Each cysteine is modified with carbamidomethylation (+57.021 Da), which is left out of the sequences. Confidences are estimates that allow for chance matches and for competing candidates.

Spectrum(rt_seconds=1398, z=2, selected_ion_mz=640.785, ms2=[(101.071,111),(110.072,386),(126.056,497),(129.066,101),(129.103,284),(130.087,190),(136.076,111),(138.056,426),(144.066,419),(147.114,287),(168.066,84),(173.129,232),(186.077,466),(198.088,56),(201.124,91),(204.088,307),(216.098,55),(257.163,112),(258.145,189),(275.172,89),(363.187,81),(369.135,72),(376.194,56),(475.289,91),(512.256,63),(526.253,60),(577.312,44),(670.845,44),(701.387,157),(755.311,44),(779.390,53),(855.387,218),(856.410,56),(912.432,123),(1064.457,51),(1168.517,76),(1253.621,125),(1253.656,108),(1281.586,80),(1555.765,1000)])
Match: CAHSIADYSEK
Confidence in the match: fairly confident
Alternative assignments: none
PTMs: only the fixed ones
Molecular formula: C53H81N15O20S
Theoretical neutral mass: 1279.5503 Da
Matched intensity: 26%
Cleavages seen: 4 of 10
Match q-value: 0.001
Protein: Malate dehydrogenase (Oxaloacetate-decarboxylating) (HMPREF9195_00503, A0AA87NTG2)
Protein positions: 396-406
Order not shown by the fragments: C1-H3, S4-D7, S9-E10
Fragment annotation: 110.072 = H immonium, 129.103 = y1-H2O+, 130.087 = y1-NH3+, 136.076 = Y immonium, 147.114 = y1+, 258.145 = y2-H2O+, 363.187 = y3+, 369.135 = b3+, 526.253 = y4+, 755.311 = b7+, 912.432 = y8+

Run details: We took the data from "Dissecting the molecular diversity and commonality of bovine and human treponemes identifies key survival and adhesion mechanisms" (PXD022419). Conditions of this sample: organism: Treponema sp. T19; material: cell pellet. The protease here was trypsin. For these measurements the instrument was Q Exactive.